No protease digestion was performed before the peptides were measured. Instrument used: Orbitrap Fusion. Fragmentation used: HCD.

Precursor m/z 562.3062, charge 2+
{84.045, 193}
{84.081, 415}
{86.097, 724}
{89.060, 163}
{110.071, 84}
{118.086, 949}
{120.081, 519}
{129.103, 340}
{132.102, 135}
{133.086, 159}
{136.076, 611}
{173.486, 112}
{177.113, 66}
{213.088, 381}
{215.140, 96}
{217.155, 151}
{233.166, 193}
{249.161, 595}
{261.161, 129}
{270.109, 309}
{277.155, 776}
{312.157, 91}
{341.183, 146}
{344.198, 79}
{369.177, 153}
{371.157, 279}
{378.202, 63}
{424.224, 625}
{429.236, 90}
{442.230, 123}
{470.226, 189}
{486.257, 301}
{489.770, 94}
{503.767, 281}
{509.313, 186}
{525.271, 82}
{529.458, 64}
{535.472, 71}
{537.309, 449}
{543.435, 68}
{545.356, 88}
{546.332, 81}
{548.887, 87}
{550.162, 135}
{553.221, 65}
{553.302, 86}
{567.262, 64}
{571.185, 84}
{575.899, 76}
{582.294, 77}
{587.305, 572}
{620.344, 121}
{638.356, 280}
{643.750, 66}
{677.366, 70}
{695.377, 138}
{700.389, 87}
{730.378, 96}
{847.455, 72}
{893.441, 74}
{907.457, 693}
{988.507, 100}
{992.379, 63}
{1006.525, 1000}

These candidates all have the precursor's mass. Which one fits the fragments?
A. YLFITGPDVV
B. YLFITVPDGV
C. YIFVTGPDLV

YLFITGPDVV, choice A. For the b and y ions, the match counts are 14 for A, 10 for B and 7 for C.

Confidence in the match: confident
Fragment ions:
86.097: L/I immonium
118.086: y1
120.081: F immonium
136.076: Y immonium
213.088: int PD
215.140: int IT
217.155: y2
233.166: int LF-28
249.161: a2
261.161: int LF
270.109: int GPD
277.155: b2
312.157: int PDV
369.177: int GPDV
371.157: int TGPD
424.224: b3
429.236: y4
486.257: y5
509.313: a4
537.309: b4
553.302: p-18(2+)
587.305: y6
620.344: b5-18
638.356: b5
677.366: b6-18
695.377: b6
700.389: y7
847.455: y8
907.457: b8
988.507: b9-18
1006.525: b9